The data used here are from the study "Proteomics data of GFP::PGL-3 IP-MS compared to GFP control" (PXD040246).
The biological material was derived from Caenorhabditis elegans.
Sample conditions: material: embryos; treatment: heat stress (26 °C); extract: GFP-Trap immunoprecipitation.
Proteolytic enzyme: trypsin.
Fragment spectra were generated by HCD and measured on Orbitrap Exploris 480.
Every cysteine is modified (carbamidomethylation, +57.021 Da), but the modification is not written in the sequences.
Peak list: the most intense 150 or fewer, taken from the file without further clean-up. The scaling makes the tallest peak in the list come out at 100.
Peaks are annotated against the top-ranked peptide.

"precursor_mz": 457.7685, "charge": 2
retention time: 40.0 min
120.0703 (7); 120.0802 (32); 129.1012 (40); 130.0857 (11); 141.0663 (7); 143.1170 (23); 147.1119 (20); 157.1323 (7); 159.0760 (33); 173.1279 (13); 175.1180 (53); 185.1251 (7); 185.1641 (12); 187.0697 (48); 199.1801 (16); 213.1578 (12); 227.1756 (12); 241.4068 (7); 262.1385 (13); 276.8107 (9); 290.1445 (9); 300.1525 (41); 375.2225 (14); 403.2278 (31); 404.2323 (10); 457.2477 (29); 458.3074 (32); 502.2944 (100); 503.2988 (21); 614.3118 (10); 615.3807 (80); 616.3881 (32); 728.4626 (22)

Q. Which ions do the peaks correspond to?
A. y4 (502.2944), y5 (615.3807), y1 (175.1180), b2 (187.0697), b3 (300.1525), a2 (159.0760), y5 iso1 (616.3881), y3 (403.2278), y6 (728.4626), y4 iso1 (503.2988), internal LL-CO (199.1801), internal LL (227.1756), internal LV-CO (185.1641), internal LV (213.1578), y3 iso1 (404.2323), y2 (290.1445)

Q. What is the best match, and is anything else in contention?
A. DALLVIDR
Conf.: 0.99

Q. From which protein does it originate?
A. MO25-like protein 2 (mop-25.2, O18211), residues 22 to 29.

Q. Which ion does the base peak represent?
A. m/z 502.2944 represents y4, namely the last 4 residues (VIDR), charge 1+.